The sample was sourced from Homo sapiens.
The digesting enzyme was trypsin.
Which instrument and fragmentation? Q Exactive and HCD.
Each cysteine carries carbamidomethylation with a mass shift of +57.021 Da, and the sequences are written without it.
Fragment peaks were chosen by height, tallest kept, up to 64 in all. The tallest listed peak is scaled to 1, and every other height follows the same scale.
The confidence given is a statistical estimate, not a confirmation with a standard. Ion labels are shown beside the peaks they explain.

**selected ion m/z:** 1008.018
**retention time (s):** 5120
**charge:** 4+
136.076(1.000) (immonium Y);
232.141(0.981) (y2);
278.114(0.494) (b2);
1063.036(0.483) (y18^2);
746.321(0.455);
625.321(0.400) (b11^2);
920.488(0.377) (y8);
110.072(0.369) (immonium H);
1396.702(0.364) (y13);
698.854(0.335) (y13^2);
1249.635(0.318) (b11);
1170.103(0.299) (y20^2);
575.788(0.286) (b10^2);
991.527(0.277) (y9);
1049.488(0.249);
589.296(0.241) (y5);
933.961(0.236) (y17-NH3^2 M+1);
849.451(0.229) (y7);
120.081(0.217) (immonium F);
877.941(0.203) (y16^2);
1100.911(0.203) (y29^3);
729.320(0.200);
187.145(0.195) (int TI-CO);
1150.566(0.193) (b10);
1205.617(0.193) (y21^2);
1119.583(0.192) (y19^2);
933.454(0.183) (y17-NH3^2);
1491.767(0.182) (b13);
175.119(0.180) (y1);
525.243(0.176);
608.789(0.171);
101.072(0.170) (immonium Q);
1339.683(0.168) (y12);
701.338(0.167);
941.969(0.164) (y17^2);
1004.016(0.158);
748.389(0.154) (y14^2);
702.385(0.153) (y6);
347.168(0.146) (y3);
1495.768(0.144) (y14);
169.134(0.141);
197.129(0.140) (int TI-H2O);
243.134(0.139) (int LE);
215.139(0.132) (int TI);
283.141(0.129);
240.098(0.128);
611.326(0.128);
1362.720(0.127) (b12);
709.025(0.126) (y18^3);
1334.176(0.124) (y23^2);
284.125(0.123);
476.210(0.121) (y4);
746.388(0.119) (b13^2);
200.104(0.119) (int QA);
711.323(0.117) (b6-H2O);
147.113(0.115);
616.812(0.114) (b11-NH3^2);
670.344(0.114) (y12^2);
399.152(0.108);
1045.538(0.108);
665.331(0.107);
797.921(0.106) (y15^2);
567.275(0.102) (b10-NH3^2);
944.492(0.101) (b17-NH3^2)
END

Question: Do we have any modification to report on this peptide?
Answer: Yes, it has a diglycine remnant of ubiquitin on K18.

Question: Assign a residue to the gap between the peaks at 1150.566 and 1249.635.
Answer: The separation is 99.069, consistent with valine (V) at residue mass 99.068.

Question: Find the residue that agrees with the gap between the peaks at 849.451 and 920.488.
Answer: A gap of 71.037 fits alanine (A), residue mass 71.037.

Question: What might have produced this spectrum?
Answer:
1) YNLNSHPPLNVLEQATIK[GG]QCVVGPNHAAFLLEDGR (prob. 99%)

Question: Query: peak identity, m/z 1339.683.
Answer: The ion observed at m/z 1339.683 is y12. It represents the last 12 residues (PNHAAFLLEDGR), charge 1+.

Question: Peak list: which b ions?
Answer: b2, b10, b11, b12 and b13.